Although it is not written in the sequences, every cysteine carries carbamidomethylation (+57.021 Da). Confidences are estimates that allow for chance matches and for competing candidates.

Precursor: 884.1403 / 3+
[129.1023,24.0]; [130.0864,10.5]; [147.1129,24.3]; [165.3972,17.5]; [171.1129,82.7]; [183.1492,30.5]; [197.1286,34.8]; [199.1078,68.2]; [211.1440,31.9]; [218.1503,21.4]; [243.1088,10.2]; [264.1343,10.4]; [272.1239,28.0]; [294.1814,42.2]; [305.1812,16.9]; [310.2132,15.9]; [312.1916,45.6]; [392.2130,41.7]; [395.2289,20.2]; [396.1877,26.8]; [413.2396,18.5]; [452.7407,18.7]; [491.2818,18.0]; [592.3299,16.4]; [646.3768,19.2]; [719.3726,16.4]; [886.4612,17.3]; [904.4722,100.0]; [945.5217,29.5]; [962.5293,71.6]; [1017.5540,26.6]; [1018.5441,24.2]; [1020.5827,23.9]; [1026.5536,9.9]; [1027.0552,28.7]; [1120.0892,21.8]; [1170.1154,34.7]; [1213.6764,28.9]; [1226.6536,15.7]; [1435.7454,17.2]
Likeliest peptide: TPLTADQPPTRSTAPVLPTNTVSSAK
How sure: 0.99
Elemental formula: C114H192N32O40; Matched intensity: 78%; Residues whose order the peaks leave open: T1-P2, A5-D6, P8-A14, P15-V16, P18-N20
Annotated peaks: {"y9": 904.47, "a2": 171.11, "y19^2": 962.53, "b2": 199.11, "b3": 312.19, "b3-18": 294.18, "y4": 392.21, "internal PV": 197.13, "y23^2": 1170.12, "internal PL": 211.14, "internal PL-28": 183.15, "y12": 1213.68, "y10": 1017.55, "y1": 147.11, "y1-18": 129.10, "y2": 218.15, "b4-18": 395.23, "y9^2": 452.74, "b4": 413.24, "y5": 491.28, "y9-18": 886.46, "y3": 305.18, "b14^2": 719.37, "y6": 592.33, "internal PVL": 310.21, "y24^2": 1226.65, "y1-17": 130.09, "y20^2": 1026.55}

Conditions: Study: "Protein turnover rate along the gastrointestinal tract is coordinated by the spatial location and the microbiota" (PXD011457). This one is from Mus musculus. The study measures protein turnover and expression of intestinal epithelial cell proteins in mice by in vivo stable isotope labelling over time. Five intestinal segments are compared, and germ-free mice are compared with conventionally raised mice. Conditions of this sample: fraction: SAX fraction pH 11. The peptides result from digestion with trypsin. The technique used to fragment the peptides was HCD.